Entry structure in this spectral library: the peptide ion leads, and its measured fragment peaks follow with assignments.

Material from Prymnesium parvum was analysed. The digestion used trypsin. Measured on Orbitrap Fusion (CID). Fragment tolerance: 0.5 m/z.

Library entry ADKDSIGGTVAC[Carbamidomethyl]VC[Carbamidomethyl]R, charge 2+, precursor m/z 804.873
297.07/2.8 329.20/4.3 329.90/3.1 330.30/3.8 331.05/2.4
339.95/2.5 347.31/4.8 348.23/2.4 358.20/18.6 358.66/4.3
359.13/11.7 360.40/2.4 387.08/11.2 397.09/3.0 404.34/3.2
412.06/4.2 414.15/3.2 430.00/3.8 430.35/6.5 [b4] 434.23/4.0 [y3]
446.08/5.4 446.41/3.5 447.27/6.3 457.41/10.7 458.24/36.0
461.23/6.0 468.33/3.6 478.33/2.8 490.31/7.3 513.35/2.7
532.34/2.5 557.14/5.2 559.29/6.8 560.41/13.0 586.24/9.9
586.67/2.6 587.38/16.5 590.29/5.1 594.36/9.9 [y4] 594.77/2.5
595.45/3.4 612.62/3.4 613.23/3.9 628.40/2.8 630.31/16.3 [b6]
641.35/7.4 654.80/2.6 658.37/13.6 659.01/2.4 661.39/4.8
665.35/10.8 [y5] 675.48/4.4 679.28/4.0 687.28/4.1 [b7] 689.42/7.7
691.56/2.4 704.43/25.0 704.98/14.7 711.78/11.0 [y13++] 714.39/2.8
723.38/5.3 732.42/2.4 734.31/2.7 740.49/100.0 741.27/3.1
744.38/4.0 [b8] 757.04/3.4 760.40/6.8 761.18/2.5 763.57/3.9
764.32/7.7 [y6] 768.35/5.3 769.27/3.9 769.97/3.6 781.48/2.5
784.39/3.8 786.43/27.0 787.05/2.5 787.39/13.0 795.21/7.0
795.53/7.1 795.94/19.8 [prec-H2O++] 796.47/3.2 829.44/2.5 847.53/4.2 [y7-H2O]
865.21/3.3 876.29/3.4 922.19/5.1 922.60/8.3 [y8] 926.40/7.4
961.47/4.4 [y9-H2O] 979.52/44.6 [y9] 1015.39/2.4 1081.46/4.6 1082.31/2.4
1092.45/5.7 1175.62/2.5 [b12] 1179.59/9.5 [y11] 1294.48/3.9 1294.84/3.9
Probability: 99%

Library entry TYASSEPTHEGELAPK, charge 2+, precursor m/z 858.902
239.13/9.8 337.34/10.7 340.07/14.6 356.15/11.8 369.24/13.1
373.29/21.4 377.11/13.2 405.18/13.5 [b4-H2O] 426.11/9.8 447.11/10.1
447.45/16.0 454.31/10.8 470.27/16.5 471.38/11.5 483.35/13.6
485.49/12.5 518.41/9.9 543.38/10.6 593.43/19.8 594.16/16.4
614.44/21.8 [y6] 616.31/13.6 628.21/14.1 638.79/16.7 639.33/16.4 [b6]
640.52/13.1 642.40/14.9 648.61/10.3 659.53/10.5 661.67/11.4
664.33/15.6 667.49/11.8 671.50/19.2 673.40/14.3 680.31/15.2
683.90/15.8 691.33/12.6 691.85/10.9 693.16/9.9 700.32/10.1
710.80/9.4 712.46/21.6 717.30/11.0 720.53/17.5 721.56/17.9
726.80/25.7 765.94/11.7 772.07/12.4 773.34/29.8 773.75/22.2
794.67/9.4 797.27/11.4 801.46/11.2 802.08/12.3 803.28/18.5
808.50/11.5 [y15++] 809.78/9.7 813.34/11.2 814.51/26.4 817.90/30.0
821.95/13.3 825.80/20.8 827.43/27.6 836.78/14.6 840.56/97.1
841.49/83.2 849.52/75.3 [prec-H2O++] 850.15/42.5 901.83/25.0 914.03/10.7
945.60/12.0 995.19/9.6 1021.47/12.3 1023.55/10.5 1030.22/11.1
1033.82/15.2 1045.68/9.5 1060.52/9.9 1072.49/9.5 1078.59/100.0 [y10]
1079.30/10.3 1097.73/11.4 1103.48/40.3 [b10] 1103.99/16.6 1138.65/9.5
1143.89/16.9 1154.25/13.6 1207.58/30.7 [y11] 1247.47/11.6 1289.71/15.7
1294.42/15.9 1299.80/17.5 1368.45/10.9 1384.74/9.8 [b13-H2O] 1402.32/15.8
1402.95/17.5 1452.62/12.6 [y14] 1452.95/21.0 1473.39/14.5 1473.75/49.0 [b14]
Probability: 99%